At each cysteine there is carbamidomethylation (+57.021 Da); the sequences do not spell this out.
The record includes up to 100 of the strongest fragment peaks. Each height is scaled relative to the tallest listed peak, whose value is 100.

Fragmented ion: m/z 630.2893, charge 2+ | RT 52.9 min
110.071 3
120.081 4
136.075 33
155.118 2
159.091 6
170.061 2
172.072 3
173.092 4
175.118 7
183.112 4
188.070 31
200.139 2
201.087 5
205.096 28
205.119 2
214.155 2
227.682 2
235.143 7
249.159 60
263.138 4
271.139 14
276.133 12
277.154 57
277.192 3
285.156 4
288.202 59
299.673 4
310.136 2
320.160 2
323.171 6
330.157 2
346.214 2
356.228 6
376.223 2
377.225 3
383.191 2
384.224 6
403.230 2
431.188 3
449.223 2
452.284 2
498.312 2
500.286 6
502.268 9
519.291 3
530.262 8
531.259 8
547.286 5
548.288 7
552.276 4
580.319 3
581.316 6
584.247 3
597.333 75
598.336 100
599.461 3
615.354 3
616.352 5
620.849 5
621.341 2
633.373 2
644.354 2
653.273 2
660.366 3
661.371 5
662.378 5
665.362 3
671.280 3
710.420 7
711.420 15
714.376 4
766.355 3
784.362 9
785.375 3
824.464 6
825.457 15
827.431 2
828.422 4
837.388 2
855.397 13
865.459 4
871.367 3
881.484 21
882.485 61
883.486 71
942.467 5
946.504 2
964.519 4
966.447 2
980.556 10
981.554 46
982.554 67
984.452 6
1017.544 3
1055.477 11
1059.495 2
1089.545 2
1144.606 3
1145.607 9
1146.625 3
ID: no confident match
Neutral mass: 1258.564 Da

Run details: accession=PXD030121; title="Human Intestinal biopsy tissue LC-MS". The biological material was derived from Homo sapiens. The sample: material: colon biopsy tissue; clinical group: severe ulcerative colitis; treatment: none (no infliximab history). The protease used was trypsin. Acquisition details: instrument Orbitrap Exploris 480, fragmentation HCD.